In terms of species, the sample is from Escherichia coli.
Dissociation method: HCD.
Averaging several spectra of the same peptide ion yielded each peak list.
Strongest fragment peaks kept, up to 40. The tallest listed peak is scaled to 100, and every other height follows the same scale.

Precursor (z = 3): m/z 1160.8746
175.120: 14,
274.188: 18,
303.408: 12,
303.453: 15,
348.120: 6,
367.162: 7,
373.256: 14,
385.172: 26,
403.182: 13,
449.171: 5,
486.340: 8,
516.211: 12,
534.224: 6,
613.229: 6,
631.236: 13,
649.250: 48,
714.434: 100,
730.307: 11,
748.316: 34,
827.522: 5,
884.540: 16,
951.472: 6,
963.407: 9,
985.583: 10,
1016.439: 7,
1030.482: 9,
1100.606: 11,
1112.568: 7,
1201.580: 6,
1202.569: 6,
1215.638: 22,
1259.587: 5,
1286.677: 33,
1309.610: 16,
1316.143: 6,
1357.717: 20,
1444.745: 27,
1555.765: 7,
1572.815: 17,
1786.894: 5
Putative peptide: FDEPFNITDGQSDLAQLNAEYHLNSQWTAR
Assignment confidence: toss-up
Ions assigned:
175.120: 14 y1,
274.188: 18 unknown,
303.408: 12 unknown,
303.453: 15 unknown,
348.120: 6 unknown,
367.162: 7 unknown,
373.256: 14 unknown,
385.172: 26 unknown,
403.182: 13 unknown,
449.171: 5 unknown,
486.340: 8 unknown,
516.211: 12 unknown,
534.224: 6 unknown,
613.229: 6 unknown,
631.236: 13 unknown,
649.250: 48 unknown,
714.434: 100 unknown,
730.307: 11 unknown,
748.316: 34 unknown,
827.522: 5 unknown,
884.540: 16 unknown,
951.472: 6 y16++,
963.407: 9 unknown,
985.583: 10 unknown,
1016.439: 7 unknown,
1030.482: 9 unknown,
1100.606: 11 unknown,
1112.568: 7 y9,
1201.580: 6 y21++,
1202.569: 6 unknown,
1215.638: 22 unknown,
1259.587: 5 unknown,
1286.677: 33 unknown,
1309.610: 16 y23++,
1316.143: 6 unknown,
1357.717: 20 unknown,
1444.745: 27 unknown,
1555.765: 7 unknown,
1572.815: 17 unknown,
1786.894: 5 unknown